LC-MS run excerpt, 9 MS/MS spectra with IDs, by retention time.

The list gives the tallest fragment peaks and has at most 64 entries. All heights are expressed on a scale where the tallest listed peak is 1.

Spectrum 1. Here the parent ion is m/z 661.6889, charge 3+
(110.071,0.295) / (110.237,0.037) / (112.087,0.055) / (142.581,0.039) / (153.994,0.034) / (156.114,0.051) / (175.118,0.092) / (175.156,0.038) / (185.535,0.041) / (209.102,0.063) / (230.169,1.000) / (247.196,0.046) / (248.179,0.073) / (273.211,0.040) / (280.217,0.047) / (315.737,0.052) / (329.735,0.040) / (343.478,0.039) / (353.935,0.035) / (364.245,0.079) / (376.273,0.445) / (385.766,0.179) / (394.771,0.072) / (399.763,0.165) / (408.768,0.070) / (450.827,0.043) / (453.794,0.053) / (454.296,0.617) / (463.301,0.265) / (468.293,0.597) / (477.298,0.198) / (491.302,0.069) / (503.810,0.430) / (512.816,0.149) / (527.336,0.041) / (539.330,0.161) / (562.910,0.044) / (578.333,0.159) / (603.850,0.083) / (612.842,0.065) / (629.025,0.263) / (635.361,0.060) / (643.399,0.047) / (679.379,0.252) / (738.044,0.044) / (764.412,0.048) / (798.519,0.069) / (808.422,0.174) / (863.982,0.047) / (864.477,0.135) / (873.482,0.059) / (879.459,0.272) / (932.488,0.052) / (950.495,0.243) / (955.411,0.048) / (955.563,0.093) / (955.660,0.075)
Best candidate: (tmt)-K(tmt)AS(ph)AHAAETSDK(tmt)
Probability correct: 99%
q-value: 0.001
Measured neutral mass: 1982.045 Da
Ions assigned:
110.071 → H immonium
209.102 → internal-AH
230.169 → whole tag
329.735 → b2++
364.245 → b3-H3PO4++
376.273 → y1
399.763 → b4-H3PO4++
468.293 → b5-H3PO4++
491.302 → y2
503.810 → b6-H3PO4++
539.330 → b7-H3PO4++
578.333 → y3
603.850 → b8-H3PO4++
629.025 → parent-H3PO4+++
679.379 → y4
798.519 → b4-H3PO4
808.422 → y5
879.459 → y6
932.488 → y7-H2O
950.495 → y7

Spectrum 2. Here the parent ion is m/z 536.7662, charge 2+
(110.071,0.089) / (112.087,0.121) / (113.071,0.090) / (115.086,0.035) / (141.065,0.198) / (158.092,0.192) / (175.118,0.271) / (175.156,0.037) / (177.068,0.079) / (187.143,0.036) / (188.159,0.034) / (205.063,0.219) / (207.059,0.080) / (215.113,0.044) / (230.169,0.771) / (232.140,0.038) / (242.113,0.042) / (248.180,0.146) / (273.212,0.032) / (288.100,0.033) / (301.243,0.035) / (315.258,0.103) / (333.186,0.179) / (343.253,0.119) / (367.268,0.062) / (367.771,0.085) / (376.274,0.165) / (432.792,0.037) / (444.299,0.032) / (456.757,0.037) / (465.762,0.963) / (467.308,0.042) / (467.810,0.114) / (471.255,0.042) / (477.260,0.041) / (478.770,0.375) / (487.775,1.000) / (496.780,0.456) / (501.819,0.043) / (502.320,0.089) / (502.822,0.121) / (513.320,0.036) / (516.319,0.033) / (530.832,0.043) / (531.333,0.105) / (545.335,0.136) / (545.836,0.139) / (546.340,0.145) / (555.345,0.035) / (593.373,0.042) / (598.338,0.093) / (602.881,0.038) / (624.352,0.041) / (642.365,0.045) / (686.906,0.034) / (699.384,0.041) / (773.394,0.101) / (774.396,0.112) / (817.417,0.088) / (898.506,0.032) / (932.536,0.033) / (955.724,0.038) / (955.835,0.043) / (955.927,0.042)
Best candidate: (tmt)-LTS(ph)ETGR
Probability correct: 90%
Measured neutral mass: 1071.518 Da
Ions assigned:
112.087 → R-NH3 immonium
158.092 → y1-NH3
175.118 → y1
215.113 → y2-NH3
230.169 → whole tag
232.140 → y2
315.258 → a1
333.186 → y3
343.253 → b1
444.299 → b2
487.775 → parent-H3PO4++
513.320 → b3-H3PO4
642.365 → b4-H3PO4

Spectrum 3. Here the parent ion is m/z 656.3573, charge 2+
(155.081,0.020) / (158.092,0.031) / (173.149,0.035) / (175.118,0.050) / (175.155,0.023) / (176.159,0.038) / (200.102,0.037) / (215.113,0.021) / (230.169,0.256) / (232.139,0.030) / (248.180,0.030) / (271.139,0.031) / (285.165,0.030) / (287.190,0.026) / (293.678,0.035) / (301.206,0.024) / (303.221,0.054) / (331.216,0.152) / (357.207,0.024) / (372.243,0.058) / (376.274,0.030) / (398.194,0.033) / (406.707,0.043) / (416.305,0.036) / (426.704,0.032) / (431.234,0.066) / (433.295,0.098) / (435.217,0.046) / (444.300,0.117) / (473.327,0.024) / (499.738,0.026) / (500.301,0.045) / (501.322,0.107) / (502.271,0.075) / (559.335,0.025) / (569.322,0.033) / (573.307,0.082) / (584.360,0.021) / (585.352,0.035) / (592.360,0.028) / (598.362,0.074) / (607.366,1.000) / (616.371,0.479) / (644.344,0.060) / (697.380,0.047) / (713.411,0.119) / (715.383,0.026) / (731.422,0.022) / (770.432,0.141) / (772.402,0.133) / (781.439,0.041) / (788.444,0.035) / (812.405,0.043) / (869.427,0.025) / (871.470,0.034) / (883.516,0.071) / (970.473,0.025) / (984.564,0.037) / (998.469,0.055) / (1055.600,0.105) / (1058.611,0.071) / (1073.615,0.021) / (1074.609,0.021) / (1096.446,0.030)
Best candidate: (tmt)-TLGPGGS(ph)GK(tmt)
Probability correct: 99%
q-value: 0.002
Measured neutral mass: 1310.700 Da
Ions assigned:
155.081 → internal-GP
230.169 → whole tag
303.221 → a1
331.216 → b1
357.207 → y6-H3PO4++
376.274 → y1
416.305 → a2
433.295 → y2
444.300 → b2
473.327 → a3
501.322 → b3
559.335 → y4-H3PO4
607.366 → parent-H3PO4++
713.411 → y6-H3PO4
770.432 → y7-H3PO4
781.439 → b7-H3PO4
883.516 → y8-H3PO4

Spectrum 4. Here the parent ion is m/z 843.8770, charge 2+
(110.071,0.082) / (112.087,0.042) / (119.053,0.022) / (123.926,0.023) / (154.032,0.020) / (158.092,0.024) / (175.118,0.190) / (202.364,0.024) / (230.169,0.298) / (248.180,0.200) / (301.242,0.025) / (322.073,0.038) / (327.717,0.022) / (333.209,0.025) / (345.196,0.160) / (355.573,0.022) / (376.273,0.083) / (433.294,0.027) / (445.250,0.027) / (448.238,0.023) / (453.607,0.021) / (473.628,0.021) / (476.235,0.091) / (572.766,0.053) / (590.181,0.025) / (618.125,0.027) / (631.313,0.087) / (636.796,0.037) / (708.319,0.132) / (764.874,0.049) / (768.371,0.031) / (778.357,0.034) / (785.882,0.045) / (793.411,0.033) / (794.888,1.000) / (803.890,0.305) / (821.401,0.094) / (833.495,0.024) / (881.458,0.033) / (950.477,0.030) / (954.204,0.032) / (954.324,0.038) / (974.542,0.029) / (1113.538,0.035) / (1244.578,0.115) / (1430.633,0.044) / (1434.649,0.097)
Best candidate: (tmt)-DMYS(ph)IHGEQAAR
Probability correct: 99%
Measured neutral mass: 1685.739 Da
Ions assigned:
110.071 → H immonium
112.087 → R-NH3 immonium
158.092 → y1-NH3
175.118 → y1
230.169 → whole tag
345.196 → b1
445.250 → y4
448.238 → a2
476.235 → b2
572.766 → b8-H3PO4++
631.313 → y6
636.796 → b9-H3PO4++
708.319 → b4-H3PO4
768.371 → y7
794.888 → parent-H3PO4++
821.401 → b5-H3PO4
881.458 → y8
950.477 → y9-H3PO4
1113.538 → y10-H3PO4
1244.578 → y11-H3PO4

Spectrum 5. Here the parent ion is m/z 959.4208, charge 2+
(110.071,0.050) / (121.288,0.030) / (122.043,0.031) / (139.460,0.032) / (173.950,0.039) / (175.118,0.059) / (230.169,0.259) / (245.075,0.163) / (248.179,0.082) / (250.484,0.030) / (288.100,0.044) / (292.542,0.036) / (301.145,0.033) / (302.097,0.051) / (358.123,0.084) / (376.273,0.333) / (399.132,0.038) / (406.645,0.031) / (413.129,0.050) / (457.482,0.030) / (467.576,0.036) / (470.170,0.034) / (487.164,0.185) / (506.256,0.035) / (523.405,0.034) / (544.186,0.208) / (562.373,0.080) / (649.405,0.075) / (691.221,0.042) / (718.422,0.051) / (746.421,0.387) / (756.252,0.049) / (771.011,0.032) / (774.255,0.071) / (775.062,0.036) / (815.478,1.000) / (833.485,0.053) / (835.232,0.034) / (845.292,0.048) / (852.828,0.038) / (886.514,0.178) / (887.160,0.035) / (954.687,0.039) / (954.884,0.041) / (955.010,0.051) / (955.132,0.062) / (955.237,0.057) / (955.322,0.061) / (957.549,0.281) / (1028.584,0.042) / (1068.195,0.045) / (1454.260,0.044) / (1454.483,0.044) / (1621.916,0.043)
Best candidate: (ac)-AEDEGM(ox)TAAAPS(ph)SSVK(tmt)
Probability correct: 95%
Measured neutral mass: 1916.827 Da
Ions assigned:
230.169 → whole tag
245.075 → internal-ED
302.097 → internal-DEG
358.123 → b3
376.273 → y1
487.164 → b4
544.186 → b5
562.373 → y3
649.405 → y4
691.221 → b6
718.422 → y5-H3PO4
774.255 → b7-H2O
815.478 → y6-H3PO4
845.292 → b8-H2O
886.514 → y7-H3PO4
957.549 → y8-H3PO4
1028.584 → y9-H3PO4

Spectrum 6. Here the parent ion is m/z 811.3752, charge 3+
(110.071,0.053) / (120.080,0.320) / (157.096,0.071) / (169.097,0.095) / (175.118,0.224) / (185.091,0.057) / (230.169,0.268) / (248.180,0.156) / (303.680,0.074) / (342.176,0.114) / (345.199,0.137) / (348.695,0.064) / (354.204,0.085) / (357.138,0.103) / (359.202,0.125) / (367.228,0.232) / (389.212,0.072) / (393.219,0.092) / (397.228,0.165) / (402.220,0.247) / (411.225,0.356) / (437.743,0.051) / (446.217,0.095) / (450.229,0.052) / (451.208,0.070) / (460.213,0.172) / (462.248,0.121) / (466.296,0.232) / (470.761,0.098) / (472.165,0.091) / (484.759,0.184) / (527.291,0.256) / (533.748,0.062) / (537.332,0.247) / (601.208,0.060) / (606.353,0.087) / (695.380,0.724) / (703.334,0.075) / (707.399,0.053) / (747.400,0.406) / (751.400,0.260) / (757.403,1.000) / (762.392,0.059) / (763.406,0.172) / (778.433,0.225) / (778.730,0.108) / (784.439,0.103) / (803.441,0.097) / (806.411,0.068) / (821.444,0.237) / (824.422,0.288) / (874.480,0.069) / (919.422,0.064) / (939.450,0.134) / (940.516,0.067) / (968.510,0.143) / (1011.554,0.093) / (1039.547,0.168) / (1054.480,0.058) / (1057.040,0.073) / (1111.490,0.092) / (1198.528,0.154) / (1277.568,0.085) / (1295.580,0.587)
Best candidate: (tmt)-HVAS(ph)TNFAPSGDDEPAPAPSR
Probability correct: 95%
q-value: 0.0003
Measured neutral mass: 2431.104 Da
Ions assigned:
110.071 → H immonium
120.080 → F immonium
157.096 → internal-PS-CO
169.097 → internal-AP
175.118 → y1
185.091 → internal-PS
230.169 → whole tag
303.680 → b4-H3PO4++
342.176 → y3-NH3
354.204 → b5-H3PO4++
357.138 → internal-PSGD
359.202 → y3
367.228 → b1
411.225 → b6-H3PO4++
451.208 → b6-H2O++
460.213 → b6++
466.296 → b2
472.165 → internal-PSGDD
484.759 → b7-H3PO4++
527.291 → y5
533.748 → b7++
537.332 → b3
601.208 → internal-PSGDDE
606.353 → b4-H3PO4
695.380 → y7
707.399 → b5-H3PO4
806.411 → y8-H2O
821.444 → b6-H3PO4
824.422 → y8
919.422 → b6
939.450 → y9
968.510 → b7-H3PO4
1039.547 → b8-H3PO4
1054.480 → y10
1111.490 → y11
1198.528 → y12
1277.568 → y13-H2O
1295.580 → y13

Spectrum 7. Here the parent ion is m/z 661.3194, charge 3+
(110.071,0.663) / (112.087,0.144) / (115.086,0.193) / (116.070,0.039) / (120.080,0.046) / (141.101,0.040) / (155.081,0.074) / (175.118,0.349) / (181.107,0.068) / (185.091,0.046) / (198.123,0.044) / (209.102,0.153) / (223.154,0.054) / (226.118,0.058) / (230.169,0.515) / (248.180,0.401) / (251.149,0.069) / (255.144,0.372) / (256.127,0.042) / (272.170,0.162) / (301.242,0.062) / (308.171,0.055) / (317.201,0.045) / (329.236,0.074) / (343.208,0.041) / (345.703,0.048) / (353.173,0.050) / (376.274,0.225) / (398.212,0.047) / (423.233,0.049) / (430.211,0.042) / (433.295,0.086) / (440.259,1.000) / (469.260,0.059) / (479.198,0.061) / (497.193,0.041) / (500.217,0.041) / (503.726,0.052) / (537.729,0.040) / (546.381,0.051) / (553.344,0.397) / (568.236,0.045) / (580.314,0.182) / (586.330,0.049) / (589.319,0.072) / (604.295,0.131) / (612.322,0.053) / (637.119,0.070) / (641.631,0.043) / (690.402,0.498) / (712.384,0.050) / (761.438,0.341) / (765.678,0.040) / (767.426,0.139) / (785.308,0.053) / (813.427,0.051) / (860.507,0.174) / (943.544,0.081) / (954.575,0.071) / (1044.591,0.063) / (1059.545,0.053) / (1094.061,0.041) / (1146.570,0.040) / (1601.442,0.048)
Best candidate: (tmt)-SM(ox)S(ph)ATATM(ox)VAHLPAPR
Probability correct: 90%
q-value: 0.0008
Measured neutral mass: 1980.936 Da
Ions assigned:
110.071 → H immonium
112.087 → R-NH3 immonium
175.118 → y1
181.107 → internal-AH-CO
209.102 → internal-AH
223.154 → internal-HL-CO
230.169 → whole tag
251.149 → internal-HL
255.144 → y2-NH3
272.170 → y2
308.171 → internal-VAH
317.201 → b1
343.208 → y3
345.703 → y6++
423.233 → y4-NH3
440.259 → y4
553.344 → y5
604.295 → b4-H3PO4
690.402 → y6
761.438 → y7
785.308 → b5-H2O
860.507 → y8
943.544 → y9-CH4SO
1044.591 → y10-CH4SO

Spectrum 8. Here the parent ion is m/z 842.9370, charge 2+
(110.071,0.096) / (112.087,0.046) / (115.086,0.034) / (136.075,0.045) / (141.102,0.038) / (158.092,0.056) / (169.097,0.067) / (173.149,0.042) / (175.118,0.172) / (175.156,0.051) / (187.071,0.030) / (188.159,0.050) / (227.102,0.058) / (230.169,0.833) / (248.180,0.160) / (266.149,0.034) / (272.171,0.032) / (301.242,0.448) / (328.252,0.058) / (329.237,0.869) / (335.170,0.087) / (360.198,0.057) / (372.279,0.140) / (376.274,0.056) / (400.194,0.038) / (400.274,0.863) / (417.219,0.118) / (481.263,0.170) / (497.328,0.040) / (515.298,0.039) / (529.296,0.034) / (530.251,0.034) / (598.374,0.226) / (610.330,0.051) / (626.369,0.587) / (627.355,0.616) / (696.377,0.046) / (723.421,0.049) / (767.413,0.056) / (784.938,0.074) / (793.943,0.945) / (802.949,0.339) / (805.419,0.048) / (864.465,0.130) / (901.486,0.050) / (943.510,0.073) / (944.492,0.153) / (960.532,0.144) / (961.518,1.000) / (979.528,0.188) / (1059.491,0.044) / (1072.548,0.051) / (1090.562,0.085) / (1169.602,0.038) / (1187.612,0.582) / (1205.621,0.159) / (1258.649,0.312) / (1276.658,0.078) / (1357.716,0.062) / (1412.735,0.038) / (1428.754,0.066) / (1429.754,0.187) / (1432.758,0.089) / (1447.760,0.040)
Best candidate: (tmt)-VAPEPPAS(ph)PLGGGAR
Probability correct: 99%
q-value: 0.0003
Measured neutral mass: 1683.859 Da
Ions assigned:
112.087 → R-NH3 immonium
141.102 → internal-AP-CO
158.092 → y1-NH3
169.097 → internal-AP
175.118 → y1
227.102 → internal-PE
230.169 → whole tag
266.149 → internal-PPA
301.242 → a1
329.237 → b1
360.198 → y4
372.279 → a2
400.194 → y5-NH3
400.274 → b2
417.219 → y5
481.263 → y11-H3PO4++
497.328 → b3
530.251 → y11++
598.374 → a4
610.330 → y7-NH3
626.369 → b4
627.355 → y7
696.377 → y8-H3PO4
723.421 → b5
767.413 → y9-H3PO4
793.943 → parent-H3PO4++
864.465 → y10-H3PO4
960.532 → b8-H3PO4
961.518 → y11-H3PO4
1059.491 → y11
1090.562 → y12-H3PO4
1187.612 → y13-H3PO4
1258.649 → y14-H3PO4

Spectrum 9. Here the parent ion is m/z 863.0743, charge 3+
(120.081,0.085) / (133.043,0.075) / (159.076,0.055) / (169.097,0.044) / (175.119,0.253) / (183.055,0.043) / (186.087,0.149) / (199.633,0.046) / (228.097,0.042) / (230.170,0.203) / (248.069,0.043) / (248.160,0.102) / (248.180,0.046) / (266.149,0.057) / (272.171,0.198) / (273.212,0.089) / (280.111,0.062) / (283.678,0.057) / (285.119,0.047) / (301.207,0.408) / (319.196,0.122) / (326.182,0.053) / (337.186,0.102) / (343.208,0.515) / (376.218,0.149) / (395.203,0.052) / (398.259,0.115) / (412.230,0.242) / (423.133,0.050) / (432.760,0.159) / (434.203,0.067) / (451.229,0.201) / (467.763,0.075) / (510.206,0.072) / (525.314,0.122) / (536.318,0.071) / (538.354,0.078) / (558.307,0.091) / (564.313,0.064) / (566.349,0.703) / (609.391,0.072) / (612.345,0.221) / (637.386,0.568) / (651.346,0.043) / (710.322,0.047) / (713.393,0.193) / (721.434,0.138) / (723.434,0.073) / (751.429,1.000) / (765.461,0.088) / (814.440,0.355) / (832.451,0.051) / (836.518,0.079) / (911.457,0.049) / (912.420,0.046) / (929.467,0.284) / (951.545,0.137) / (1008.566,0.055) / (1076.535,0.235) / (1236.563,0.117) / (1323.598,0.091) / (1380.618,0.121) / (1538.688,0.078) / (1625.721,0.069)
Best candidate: (tmt)-APPAANLSGTGSC(cam)FDTTSLS(ph)PAR
Probability correct: 99%
Measured neutral mass: 2586.201 Da
Ions assigned:
120.081 → F immonium
133.043 → C(cam) immonium
159.076 → internal-GT
169.097 → internal-PA
175.119 → y1
186.087 → internal-AN
230.170 → whole tag
248.069 → internal-SC(cam)
266.149 → internal-PPA
273.212 → a1
301.207 → b1
326.182 → y3-NH3
337.186 → internal-PPAA
343.208 → y3
398.259 → b2
412.230 → y4-H3PO4
423.133 → internal-C(cam)FD
451.229 → internal-PPAAN
510.206 → y4
525.314 → y5-H3PO4
538.354 → a4
564.313 → internal-PPAANL
566.349 → b4
609.391 → a5
612.345 → y6-H3PO4
637.386 → b5
710.322 → y6
713.393 → y7-H3PO4
723.434 → a6
751.429 → b6
814.440 → y8-H3PO4
912.420 → y8
929.467 → y9-H3PO4
951.545 → b8
1008.566 → b9
1076.535 → y10-H3PO4
1236.563 → y11-H3PO4
1323.598 → y12-H3PO4
1380.618 → y13-H3PO4
1538.688 → y15-H3PO4
1625.721 → y16-H3PO4

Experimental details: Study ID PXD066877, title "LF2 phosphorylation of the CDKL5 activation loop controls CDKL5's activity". The sample was sourced from Chlamydomonas reinhardtii. The study asks how the kinase CDKL5 (LF5) is activated by LF2 and how its loss changes cilia in Chlamydomonas. Purified flagella from wild type and lf5 mutant cells, along with CDKL5 mutant and rescued strains, were compared by TMT-labelled proteomics and phosphoproteomics. Each run holds a TMT mix of several strains. Flagella proteins separated by SDS-PAGE, in-gel trypsin digestion, TMT 6-plex labelling, high-pH reversed-phase fractionation (8 fractions) or Fe-NTA phosphopeptide enrichment; nanoLC C18 on Q Exactive Plus or Orbitrap Fusion. The sample: method: TMT 6-plex, Q Exactive Plus. Proteolytic enzyme: trypsin. How were the ions fragmented? By HCD.